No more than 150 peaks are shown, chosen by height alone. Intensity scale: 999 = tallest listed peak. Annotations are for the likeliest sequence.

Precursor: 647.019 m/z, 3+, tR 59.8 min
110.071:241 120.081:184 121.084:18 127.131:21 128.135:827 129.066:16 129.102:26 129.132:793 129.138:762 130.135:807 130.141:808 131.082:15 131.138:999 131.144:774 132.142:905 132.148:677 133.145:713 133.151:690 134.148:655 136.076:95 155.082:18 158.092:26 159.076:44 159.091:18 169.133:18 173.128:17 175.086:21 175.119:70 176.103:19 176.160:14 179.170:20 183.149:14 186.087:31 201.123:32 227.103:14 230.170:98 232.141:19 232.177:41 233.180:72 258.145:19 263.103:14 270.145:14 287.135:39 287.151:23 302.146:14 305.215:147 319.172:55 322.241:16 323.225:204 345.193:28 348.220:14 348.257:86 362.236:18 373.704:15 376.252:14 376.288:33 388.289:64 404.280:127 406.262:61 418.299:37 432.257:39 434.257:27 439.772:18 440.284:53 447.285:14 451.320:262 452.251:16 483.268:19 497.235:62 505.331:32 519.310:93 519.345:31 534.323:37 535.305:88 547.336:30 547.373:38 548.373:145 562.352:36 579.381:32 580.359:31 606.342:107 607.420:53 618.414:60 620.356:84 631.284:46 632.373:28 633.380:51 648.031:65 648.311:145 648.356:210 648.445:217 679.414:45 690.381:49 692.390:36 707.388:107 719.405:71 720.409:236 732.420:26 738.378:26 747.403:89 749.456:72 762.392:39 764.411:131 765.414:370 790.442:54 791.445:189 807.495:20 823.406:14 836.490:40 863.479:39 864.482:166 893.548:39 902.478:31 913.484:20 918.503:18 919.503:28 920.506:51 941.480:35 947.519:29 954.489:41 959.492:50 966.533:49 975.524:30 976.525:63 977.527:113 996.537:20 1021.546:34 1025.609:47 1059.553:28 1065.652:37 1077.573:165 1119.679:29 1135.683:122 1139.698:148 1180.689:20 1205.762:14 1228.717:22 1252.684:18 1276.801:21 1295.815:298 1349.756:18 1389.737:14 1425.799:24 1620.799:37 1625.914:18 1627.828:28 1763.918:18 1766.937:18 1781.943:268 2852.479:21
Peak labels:
- reporter, 131.138
- reporter, 132.142
- reporter, 128.135
- reporter, 130.141
- reporter, 130.135
- reporter, 129.132
- reporter, 131.144
- reporter, 129.138
- reporter, 133.145
- reporter, 133.151
- reporter, 132.148
- reporter, 134.148
- tag ion, 305.215
- b(5), 764.411
- b(4), 707.388
- b(3), 606.342
- b(2), 535.305
- y(7), 719.405
- y(1), 175.119
- b(1), 406.262
- y(3), 319.172
- y(8), 790.442
- b(6), 863.479
- y(4), 432.257
- b(8), 1021.546
- y(10), 975.524
- y(6), 632.373
- y(1)-NH3, 158.092
- reporter, 127.131
- y(2), 232.141
- y(9), 918.503
- y(3)-NH3, 302.146
Best candidate: (tmtpro)-TEATGVTGQASSLLSGR - probable, 90%
PTMs: a TMTpro tag on the N-terminus
Cleavages seen: 15 of 16
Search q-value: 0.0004
Measured neutral mass: 1938.035 Da
Residues the ladder does not order: S12-L13

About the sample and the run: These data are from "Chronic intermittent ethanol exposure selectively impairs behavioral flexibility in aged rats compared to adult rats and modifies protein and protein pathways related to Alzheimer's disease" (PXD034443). The biological material was derived from Rattus norvegicus. Digested with trypsin. MS instrument: Q Exactive HF.